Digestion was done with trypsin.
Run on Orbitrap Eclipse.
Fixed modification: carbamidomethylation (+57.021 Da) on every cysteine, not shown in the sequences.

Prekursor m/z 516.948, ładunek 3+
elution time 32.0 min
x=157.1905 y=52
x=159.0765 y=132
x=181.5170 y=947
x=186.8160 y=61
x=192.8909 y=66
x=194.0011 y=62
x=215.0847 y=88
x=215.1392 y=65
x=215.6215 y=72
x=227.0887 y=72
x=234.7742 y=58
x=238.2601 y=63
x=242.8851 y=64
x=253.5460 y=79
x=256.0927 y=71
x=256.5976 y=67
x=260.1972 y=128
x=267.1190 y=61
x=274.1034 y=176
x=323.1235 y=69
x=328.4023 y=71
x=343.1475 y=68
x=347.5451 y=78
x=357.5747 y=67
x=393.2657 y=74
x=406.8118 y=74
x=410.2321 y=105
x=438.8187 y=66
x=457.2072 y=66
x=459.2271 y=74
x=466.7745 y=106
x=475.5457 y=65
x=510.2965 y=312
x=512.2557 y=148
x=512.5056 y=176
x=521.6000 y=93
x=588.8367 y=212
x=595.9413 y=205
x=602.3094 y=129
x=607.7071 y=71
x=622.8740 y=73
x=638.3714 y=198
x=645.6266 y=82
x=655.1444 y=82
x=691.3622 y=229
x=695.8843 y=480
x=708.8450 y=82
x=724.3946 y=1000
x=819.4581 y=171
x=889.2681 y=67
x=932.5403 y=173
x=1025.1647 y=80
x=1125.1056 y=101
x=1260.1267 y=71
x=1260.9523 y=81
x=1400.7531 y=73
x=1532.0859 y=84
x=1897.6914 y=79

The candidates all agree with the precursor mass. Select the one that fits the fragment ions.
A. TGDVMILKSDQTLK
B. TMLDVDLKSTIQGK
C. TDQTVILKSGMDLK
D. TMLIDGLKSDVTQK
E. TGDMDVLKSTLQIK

The answer is A, TGDVMILKSDQTLK. b and y ions matched in the spectrum: 12 for A, 1 for B, 2 for C, 1 for D and 6 for E.

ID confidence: confident, 99%
Fragment matches: b(2) = 159.0765, internal-TL = 215.1392, b(3)-18 = 256.0927, y(2) = 260.1972, b(3) = 274.1034, y(7)^2 = 410.2321, internal-DVMI = 459.2271, y(8)^2 = 466.7745, y(10)^2 = 588.8367, y(11)^2 = 638.3714, y(6) = 691.3622, y(12)^2 = 695.8843, y(13)^2 = 724.3946, y(7) = 819.4581, y(8) = 932.5403